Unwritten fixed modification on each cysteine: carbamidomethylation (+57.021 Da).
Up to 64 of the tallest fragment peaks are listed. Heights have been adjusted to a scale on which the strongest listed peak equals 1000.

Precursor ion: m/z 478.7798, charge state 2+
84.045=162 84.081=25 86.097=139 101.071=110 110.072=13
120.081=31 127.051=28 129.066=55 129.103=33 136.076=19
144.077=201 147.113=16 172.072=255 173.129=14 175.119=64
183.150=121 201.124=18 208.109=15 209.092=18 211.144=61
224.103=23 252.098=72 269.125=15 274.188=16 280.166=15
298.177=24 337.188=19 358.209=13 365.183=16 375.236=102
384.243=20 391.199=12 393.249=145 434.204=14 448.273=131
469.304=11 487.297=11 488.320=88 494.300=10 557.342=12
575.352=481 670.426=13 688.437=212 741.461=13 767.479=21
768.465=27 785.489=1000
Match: [+42.0106]-ELIREVR
Reliability: near certain, 98%
Mods: acetylation on the N-terminus
Calculated monoisotopic mass: 955.5451 Da
Precursor error: -0.0 ppm
Matched intensity: 41%
Neutral mass: 955.545 Da
Residues whose order the peaks leave open: R4-E5
Assignments: 84.045 imm E-H2O, 86.097 imm L/I, 175.119 y(1), 274.188 y(2), 280.166 y(4)++, 384.243 y(6)-H2O++, 393.249 y(6)++, 767.479 y(6)-H2O, 768.465 y(6)-NH3, 785.489 y(6)

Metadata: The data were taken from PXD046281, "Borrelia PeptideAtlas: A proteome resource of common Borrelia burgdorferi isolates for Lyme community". The sample material stems from Borreliella burgdorferi. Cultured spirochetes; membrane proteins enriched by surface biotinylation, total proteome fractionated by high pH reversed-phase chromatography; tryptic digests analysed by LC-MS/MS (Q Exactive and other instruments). Experimental condition: run type: fraction series; strain: B31-5A4; extract: total proteome, high pH reversed-phase fractionation; fraction: fraction 4.